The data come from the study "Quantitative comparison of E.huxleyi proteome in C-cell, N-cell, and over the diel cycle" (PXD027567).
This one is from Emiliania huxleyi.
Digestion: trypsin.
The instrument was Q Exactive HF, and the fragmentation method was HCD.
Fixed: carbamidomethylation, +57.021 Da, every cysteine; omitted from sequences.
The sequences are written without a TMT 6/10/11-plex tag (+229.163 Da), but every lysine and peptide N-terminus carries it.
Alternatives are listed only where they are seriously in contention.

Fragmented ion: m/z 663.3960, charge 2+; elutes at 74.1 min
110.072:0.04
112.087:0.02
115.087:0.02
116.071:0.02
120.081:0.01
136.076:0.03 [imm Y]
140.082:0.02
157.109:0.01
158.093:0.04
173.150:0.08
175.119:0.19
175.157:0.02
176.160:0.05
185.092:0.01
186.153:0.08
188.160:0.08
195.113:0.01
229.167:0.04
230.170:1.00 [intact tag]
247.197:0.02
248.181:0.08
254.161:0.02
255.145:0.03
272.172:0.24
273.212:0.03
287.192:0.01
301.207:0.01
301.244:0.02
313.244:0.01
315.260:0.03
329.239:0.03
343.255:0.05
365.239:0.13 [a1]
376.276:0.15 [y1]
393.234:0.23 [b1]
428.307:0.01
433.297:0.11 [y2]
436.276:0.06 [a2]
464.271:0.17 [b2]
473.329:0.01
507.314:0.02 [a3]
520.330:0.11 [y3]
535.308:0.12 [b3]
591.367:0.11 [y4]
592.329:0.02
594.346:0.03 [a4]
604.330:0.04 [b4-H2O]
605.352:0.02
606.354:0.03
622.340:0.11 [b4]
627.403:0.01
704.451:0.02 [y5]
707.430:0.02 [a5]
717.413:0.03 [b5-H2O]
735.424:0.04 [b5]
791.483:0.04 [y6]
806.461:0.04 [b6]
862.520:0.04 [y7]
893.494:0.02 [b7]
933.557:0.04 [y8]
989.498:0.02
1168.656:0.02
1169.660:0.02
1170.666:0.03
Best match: YAASLASGK (almost certain, 99%)
Molecular formula: C54[13C]8H102N12[15N]2O17
Monoisotopic mass: 1324.7756 Da
Explained intensity: 64%
Backbone bonds with an ion: 8 of 8
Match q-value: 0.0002
Observed mass: 1324.777 Da